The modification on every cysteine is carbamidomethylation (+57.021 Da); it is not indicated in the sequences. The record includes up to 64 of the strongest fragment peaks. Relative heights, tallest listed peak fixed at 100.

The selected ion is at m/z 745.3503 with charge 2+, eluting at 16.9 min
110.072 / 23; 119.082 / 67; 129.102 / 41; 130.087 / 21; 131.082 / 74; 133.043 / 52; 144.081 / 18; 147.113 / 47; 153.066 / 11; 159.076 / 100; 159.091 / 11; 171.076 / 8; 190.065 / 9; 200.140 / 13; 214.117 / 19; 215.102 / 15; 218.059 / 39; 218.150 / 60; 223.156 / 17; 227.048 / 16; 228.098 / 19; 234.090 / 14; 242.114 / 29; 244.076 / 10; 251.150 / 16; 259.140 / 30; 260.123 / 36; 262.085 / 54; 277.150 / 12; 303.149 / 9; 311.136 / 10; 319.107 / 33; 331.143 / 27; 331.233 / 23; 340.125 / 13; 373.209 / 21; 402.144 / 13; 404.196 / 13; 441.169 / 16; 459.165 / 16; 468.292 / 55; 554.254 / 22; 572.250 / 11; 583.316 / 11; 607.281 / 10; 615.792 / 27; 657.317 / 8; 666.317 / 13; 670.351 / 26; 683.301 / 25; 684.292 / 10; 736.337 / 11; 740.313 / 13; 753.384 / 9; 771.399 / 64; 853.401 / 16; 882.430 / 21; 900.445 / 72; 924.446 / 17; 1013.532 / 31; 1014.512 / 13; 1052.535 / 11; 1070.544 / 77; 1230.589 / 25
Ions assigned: 147.113 y1 +K | 218.150 y2 +A | 331.233 y3 +I | 468.292 y4 +H | 583.316 y5 +D | 670.351 y6 +S | 771.399 y7 +T | 900.445 y8 +E | 1013.532 y9 +L | 1070.544 y10 +G | 615.792 y11^2 +C | 666.317 y12^2 +T | 159.076 b2 +SA | 260.123 b3 +T | 129.102 y1-18 | 130.087 y1-17 | 200.140 y2-18 | 753.384 y7-18 | 882.430 y8-18 | 1052.535 y10-18 | 607.281 y11-17^2 | 657.317 y12-18^2 | 242.114 b3-18 | 402.144 b4-18 | 459.165 b5-18 | 572.250 b6-18 | 131.082 a2 | 190.065 internal CG-28 | 218.059 internal CG | 223.156 internal HI-28 | 234.090 internal TC-28 | 244.076 internal TC-18 | 251.150 internal HI | 262.085 internal TC | 319.107 internal TCG | 331.143 internal CGL | 340.125 internal SDH | 441.169 internal TSDH | 110.072 immonium H | 133.043 immonium C(cam)
Top candidate: SATCGLETSDHIAK
Probability: 99%
Could also be: none close
Modifications: only the fixed ones | Monoisotopic mass: 1488.6879 Da | Mass error: -1.2 ppm | Matched intensity: 74% | Organism: Salmo salar | Precursor neutral mass: 1488.686 Da

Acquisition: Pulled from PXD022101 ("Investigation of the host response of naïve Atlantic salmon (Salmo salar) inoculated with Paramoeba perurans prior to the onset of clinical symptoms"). Derived from Salmo salar. Conditions of this sample: material: blood serum. The sample was digested using trypsin. Which instrument and fragmentation? Q Exactive and HCD.